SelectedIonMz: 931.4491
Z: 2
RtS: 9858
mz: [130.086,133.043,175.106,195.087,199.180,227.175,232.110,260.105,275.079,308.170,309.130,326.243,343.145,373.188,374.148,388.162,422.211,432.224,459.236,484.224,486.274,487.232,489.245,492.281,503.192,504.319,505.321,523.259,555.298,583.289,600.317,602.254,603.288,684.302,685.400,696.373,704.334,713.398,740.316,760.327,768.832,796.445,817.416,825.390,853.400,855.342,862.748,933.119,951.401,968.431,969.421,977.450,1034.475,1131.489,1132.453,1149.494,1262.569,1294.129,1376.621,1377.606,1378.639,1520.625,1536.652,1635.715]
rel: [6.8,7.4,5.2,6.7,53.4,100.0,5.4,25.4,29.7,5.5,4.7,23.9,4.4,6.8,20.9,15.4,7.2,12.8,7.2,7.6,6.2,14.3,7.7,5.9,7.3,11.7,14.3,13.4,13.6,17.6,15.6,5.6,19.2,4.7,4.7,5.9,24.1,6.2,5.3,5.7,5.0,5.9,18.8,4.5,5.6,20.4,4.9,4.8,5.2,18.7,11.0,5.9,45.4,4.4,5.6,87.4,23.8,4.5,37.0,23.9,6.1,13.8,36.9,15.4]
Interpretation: LLVC(+57.02)NIDGC(+57.02)LTNGHIY (very high)
Theoretical neutral mass: 1860.8862 Da; Share of listed intensity explained: 75%; Measured neutral mass: 1860.884 Da; Order taken from the database: H14-Y16
Peaks accounted for: 133.043 (C(cam) immonium) | 195.087 (GH internal) | 199.180 (a2) | 227.175 (b2) | 232.110 (VC(+57.02)-CO internal) | 260.105 (VC(+57.02) internal) | 275.079 (C(+57.02)N internal) | 308.170 (GHI internal) | 309.130 (NGH internal) | 326.243 (b3) | 373.188 (LVC(+57.02) internal) | 374.148 (VC(+57.02)N internal) | 388.162 (C(+57.02)NI internal) | 422.211 (NGHI internal) | 432.224 (y3) | 486.274 (b4) | 487.232 (LVC(+57.02)N internal) | 489.245 (y4) | 503.192 (C(+57.02)NID internal) | 583.289 (b5-NH3) | 600.317 (b5) | 603.288 (y5) | 685.400 (a6) | 696.373 (b6-NH3) | 704.334 (y6) | 713.398 (b6) | 768.832 (y13++) | 817.416 (y7) | 977.450 (y8) | 1034.475 (y9) | 1131.489 (y10-H2O) | 1149.494 (y10) | 1262.569 (y11) | 1376.621 (y12) | 1536.652 (y13) | 1635.715 (y14)

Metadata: The sample originates from Homo sapiens. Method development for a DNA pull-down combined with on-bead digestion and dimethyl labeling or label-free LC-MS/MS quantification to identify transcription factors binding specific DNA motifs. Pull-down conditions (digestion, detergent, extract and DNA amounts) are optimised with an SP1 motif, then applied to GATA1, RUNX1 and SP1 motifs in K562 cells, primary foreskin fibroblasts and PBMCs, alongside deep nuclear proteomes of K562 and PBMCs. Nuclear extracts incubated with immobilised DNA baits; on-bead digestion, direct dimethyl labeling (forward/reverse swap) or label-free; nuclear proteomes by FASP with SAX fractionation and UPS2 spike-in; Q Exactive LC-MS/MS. Conditions of this sample: strain: K562; treatment: none (nuclear proteome); extract: nuclear extract, FASP digest; method: label-free, SAX fractionation; fraction: SAX pH 6. Which fragmentation method? HCD.